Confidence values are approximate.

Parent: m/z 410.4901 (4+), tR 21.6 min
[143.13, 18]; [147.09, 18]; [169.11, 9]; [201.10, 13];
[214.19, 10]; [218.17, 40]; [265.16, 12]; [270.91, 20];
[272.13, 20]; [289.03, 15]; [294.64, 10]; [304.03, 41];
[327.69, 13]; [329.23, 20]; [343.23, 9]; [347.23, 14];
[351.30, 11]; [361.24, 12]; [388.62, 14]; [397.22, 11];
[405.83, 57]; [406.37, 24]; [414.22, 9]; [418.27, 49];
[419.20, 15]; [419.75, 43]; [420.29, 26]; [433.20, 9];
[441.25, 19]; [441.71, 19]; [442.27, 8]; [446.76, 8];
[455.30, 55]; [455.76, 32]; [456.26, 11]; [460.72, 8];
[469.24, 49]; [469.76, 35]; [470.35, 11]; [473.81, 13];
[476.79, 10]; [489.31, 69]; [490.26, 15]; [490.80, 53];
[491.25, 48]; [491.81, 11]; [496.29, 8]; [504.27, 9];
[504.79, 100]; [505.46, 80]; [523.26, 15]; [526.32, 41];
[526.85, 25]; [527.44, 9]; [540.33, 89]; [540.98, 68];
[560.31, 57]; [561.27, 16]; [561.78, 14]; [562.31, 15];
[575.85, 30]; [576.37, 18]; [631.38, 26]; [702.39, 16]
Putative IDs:
1) RGRKPGSVVAAAAAEAK (prob. 99%)
Modified residues: none
Chemical formula: C69H123N25O21
Monoisotopic mass: 1637.9325 Da
Precursor error: -0.8 ppm
Cleavages seen: 10 of 16
Protein: Methyl-CpG-binding protein 2 (MECP2, P51608)
Observed mass: 1637.931 Da
Order not fixed by the main ion series: R1-G2, R3-V8
Fragment matches:
ion	m/z
y1	147.09
b2	214.19
y2	218.17
y3-H2O	329.23
y3	347.23
p-H2O^4	406.37
y4	418.27
y4 M+1	419.20
b8^2	419.75
b9^2	469.24
y5	489.31
y5 M+1	490.26
b10^2	504.79
b11^2	540.33
y6	560.31
y6 M+1	561.27
b12^2	575.85
y7	631.38
y8	702.39

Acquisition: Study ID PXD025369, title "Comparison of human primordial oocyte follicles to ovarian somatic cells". Sample: Homo sapiens. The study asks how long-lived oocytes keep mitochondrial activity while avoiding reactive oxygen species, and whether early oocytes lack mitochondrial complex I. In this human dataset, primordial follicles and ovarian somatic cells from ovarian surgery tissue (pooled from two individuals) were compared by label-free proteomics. Guanidine hydrochloride lysis, LysC/trypsin digestion, C18 desalting; label-free DDA on EASY-nLC 1200 with 50-cm C18 column coupled to Orbitrap Eclipse, HCD fragmentation with ion trap detection. The sample: clinical group: ovarian surgery patients. The proteins underwent trypsin digestion. Instrument: Orbitrap Eclipse, HCD. Fragment tolerance: 0.5 m/z.